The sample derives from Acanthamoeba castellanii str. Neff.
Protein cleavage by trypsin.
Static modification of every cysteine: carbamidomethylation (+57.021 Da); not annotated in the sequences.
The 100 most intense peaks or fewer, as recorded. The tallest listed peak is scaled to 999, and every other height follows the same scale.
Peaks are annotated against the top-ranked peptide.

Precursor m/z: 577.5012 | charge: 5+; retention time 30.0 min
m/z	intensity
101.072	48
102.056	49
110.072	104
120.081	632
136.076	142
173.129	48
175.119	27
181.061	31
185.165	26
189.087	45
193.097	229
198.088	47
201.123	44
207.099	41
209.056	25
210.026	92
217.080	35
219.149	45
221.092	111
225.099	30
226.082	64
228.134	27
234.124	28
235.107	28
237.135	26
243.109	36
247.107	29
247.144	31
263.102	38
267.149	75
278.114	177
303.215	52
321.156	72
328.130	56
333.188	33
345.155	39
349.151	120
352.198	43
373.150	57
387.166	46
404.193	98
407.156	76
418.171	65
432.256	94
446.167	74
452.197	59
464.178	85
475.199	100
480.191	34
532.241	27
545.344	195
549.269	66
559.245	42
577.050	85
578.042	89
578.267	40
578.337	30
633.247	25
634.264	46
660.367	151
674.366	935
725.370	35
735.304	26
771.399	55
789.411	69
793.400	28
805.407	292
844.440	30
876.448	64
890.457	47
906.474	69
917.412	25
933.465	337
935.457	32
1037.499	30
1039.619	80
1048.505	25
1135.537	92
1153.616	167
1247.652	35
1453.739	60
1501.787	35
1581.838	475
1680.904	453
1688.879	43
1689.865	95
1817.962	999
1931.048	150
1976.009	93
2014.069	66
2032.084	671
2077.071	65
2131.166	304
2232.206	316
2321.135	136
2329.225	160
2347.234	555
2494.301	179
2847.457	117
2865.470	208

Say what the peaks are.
{"303.215": "y2", "432.256": "y3", "545.344": "y4", "660.367": "y5", "789.411": "y6", "890.457": "y7", "1581.838": "y14", "1680.904": "y15", "1817.962": "y16", "1931.048": "y17", "2032.084": "y18", "2131.166": "y19", "2232.206": "y20", "2347.234": "y21", "2494.301": "y22", "1247.652": "y22^2", "243.109": "b2", "771.399": "y6-H2O", "2014.069": "y18-H2O", "2329.225": "y21-H2O", "225.099": "b2-H2O", "226.082": "b2-NH3", "373.150": "b3-NH3", "634.264": "b5-H2O", "735.304": "b6-H2O", "1048.505": "b9-H2O", "1976.009": "b18-H2O", "2077.071": "b19-H2O", "2321.135": "b21-H2O", "101.072": "a1", "173.129": "int(TV-CO)", "189.087": "int(DT-CO)", "201.123": "int(TV)", "217.080": "int(DT)", "235.107": "int(FD-CO)", "237.135": "int(HV)", "263.102": "int(FD)", "352.198": "int(TLH)", "102.056": "Imm-E", "110.072": "Imm-H", "120.081": "Imm-F"}

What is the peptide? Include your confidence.
QNFFDTVTLHVGNRPGPLTEDIERK, 99%